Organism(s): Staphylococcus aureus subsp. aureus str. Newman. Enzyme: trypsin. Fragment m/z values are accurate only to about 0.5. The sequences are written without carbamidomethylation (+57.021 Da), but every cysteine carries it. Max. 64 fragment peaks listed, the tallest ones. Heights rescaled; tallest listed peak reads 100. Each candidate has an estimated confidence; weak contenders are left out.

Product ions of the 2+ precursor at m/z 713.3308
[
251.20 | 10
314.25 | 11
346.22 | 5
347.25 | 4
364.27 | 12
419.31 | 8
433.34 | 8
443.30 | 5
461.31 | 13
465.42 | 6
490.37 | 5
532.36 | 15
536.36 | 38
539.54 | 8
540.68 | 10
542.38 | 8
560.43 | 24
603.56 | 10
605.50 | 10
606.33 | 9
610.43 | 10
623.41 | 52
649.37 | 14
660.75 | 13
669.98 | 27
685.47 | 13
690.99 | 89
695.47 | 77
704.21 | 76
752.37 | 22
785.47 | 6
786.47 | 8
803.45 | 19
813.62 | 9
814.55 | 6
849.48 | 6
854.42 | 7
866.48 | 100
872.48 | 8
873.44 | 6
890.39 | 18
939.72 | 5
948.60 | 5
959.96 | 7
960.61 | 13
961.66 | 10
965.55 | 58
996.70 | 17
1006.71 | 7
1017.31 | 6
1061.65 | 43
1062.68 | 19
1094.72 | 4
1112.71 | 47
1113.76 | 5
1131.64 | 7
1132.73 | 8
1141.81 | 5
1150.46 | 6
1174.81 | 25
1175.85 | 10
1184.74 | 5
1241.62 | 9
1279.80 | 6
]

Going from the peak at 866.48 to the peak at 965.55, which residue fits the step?
The distance between the peaks is 99.07, which fits the residue mass of valine (V), 99.07.

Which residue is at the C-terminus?
K = lysine.

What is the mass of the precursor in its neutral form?
M = (m/z − 1.00728) × 2 = 1424.647 Da.

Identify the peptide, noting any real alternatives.
SPEFVNESPYEK
Confidence: 0.99

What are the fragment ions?
mz,ion
866.48,y7
704.21,precursor-H2O^2+
965.55,y8
623.41,y5
1112.71,y9
536.36,y4
669.98,y11^2+
560.43,b5
752.37,y6
803.45,b7
890.39,b8
532.36,a5
461.31,b4
314.25,b3
1241.62,y10
786.47,b7-NH3
433.34,a4
542.38,b5-H2O
872.48,b8-H2O
1150.46,b10
849.48,y7-NH3
785.47,b7-H2O
1279.80,b11
948.60,y8-NH3
1113.76,y9 13C
443.30,b4-H2O
1094.72,y9-H2O

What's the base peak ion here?
m/z 866.48 corresponds to y7, i.e. the last 7 residues (NESPYEK), charge 1+.

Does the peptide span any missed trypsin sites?
No site was missed.

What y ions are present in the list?
y4, y5, y6, y7, y8, y9, y10 and y11.